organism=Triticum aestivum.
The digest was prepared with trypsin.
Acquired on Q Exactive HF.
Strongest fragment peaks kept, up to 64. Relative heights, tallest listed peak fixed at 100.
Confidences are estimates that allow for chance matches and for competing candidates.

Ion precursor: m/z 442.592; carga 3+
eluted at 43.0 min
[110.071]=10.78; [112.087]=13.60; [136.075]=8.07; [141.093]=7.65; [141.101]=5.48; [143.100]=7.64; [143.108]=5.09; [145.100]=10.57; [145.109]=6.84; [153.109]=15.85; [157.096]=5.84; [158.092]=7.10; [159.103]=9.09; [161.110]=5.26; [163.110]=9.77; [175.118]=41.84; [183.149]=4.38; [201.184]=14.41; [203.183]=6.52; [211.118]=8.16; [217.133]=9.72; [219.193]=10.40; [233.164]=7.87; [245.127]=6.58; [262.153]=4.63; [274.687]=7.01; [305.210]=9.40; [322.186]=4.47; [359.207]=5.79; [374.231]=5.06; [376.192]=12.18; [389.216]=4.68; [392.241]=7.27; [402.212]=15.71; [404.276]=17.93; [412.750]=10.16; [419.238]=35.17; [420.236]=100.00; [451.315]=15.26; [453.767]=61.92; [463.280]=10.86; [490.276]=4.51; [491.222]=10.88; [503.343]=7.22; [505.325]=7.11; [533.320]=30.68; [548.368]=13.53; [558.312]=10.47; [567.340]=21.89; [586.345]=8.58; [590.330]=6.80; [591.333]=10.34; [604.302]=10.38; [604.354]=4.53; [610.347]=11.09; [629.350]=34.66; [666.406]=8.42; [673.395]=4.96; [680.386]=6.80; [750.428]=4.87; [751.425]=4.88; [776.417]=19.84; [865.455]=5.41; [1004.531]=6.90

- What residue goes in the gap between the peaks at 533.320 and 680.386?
  The gap is 147.066, which matches phenylalanine (F), residue mass 147.068.

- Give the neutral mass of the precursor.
  The value is 1324.754 Da, the product of (m/z − 1.00728) and 3.

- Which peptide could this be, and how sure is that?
  [+304.2054]-DLFARPFR
Match confidence: 0.99

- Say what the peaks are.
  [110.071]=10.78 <?>; [112.087]=13.60 <imm R-NH3>; [136.075]=8.07 <?>; [141.093]=7.65 <?>; [141.101]=5.48 <?>; [143.100]=7.64 <?>; [143.108]=5.09 <?>; [145.100]=10.57 <?>; [145.109]=6.84 <?>; [153.109]=15.85 <?>; [157.096]=5.84 <?>; [158.092]=7.10 <y1-NH3>; [159.103]=9.09 <?>; [161.110]=5.26 <?>; [163.110]=9.77 <?>; [175.118]=41.84 <y1>; [183.149]=4.38 <?>; [201.184]=14.41 <?>; [203.183]=6.52 <?>; [211.118]=8.16 <?>; [217.133]=9.72 <internal PF-CO>; [219.193]=10.40 <?>; [233.164]=7.87 <?>; [245.127]=6.58 <internal PF>; [262.153]=4.63 <?>; [274.687]=7.01 <?>; [305.210]=9.40 <whole tag>; [322.186]=4.47 <y2>; [359.207]=5.79 <?>; [374.231]=5.06 <?>; [376.192]=12.18 <?>; [389.216]=4.68 <?>; [392.241]=7.27 <a1>; [402.212]=15.71 <y3-NH3>; [404.276]=17.93 <?>; [412.750]=10.16 <?>; [419.238]=35.17 <y3>; [420.236]=100.00 <b1>; [451.315]=15.26 <?>; [453.767]=61.92 <y7++>; [463.280]=10.86 <?>; [490.276]=4.51 <?>; [491.222]=10.88 <?>; [503.343]=7.22 <?>; [505.325]=7.11 <a2>; [533.320]=30.68 <b2>; [548.368]=13.53 <?>; [558.312]=10.47 <y4-NH3>; [567.340]=21.89 <?>; [586.345]=8.58 <?>; [590.330]=6.80 <?>; [591.333]=10.34 <?>; [604.302]=10.38 <?>; [604.354]=4.53 <?>; [610.347]=11.09 <?>; [629.350]=34.66 <y5-NH3>; [666.406]=8.42 <?>; [673.395]=4.96 <?>; [680.386]=6.80 <b3>; [750.428]=4.87 <?>; [751.425]=4.88 <b4>; [776.417]=19.84 <y6-NH3>; [865.455]=5.41 <?>; [1004.531]=6.90 <?>

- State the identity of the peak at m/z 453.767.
  The signal at m/z 453.767 corresponds to y7++, namely the last 7 residues (LFARPFR), charge 2+.